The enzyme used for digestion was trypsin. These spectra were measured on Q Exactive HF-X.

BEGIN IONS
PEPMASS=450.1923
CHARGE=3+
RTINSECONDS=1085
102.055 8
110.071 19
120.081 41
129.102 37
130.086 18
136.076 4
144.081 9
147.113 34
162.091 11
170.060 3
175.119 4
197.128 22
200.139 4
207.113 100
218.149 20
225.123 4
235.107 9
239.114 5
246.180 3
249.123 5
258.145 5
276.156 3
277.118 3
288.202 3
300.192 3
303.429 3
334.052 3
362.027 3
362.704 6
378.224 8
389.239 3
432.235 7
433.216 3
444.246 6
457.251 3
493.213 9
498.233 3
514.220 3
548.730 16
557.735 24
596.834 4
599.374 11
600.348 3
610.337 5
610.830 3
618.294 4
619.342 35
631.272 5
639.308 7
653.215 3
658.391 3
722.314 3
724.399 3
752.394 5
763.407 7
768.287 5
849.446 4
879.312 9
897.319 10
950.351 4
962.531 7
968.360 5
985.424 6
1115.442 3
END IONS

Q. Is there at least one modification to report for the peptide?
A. Yes, specifically cysteinylation on C4.

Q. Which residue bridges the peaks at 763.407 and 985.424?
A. The two peaks differ by 222.017; this matches cysteine (C) with cysteinylation, residue mass 222.013.

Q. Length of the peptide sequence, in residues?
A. 10 residues long.

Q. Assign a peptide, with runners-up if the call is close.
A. SFEC(cys)YRPEAK
Confidence: 0.90

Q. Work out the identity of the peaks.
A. 102.055 -> immonium E | 120.081 -> immonium F | 129.102 -> y1-H2O+ | 130.086 -> y1-NH3+ | 136.076 -> immonium Y | 147.113 -> y1+ | 200.139 -> y2-H2O+ | 207.113 -> a2+ | 218.149 -> y2+ | 235.107 -> b2+ | 249.123 -> internal FE-CO | 277.118 -> internal FE | 444.246 -> y4+ | 493.213 -> y7++ | 548.730 -> y8-H2O++ | 557.735 -> y8++ | 600.348 -> y5+ | 631.272 -> y9++ | 763.407 -> y6+ | 985.424 -> y7+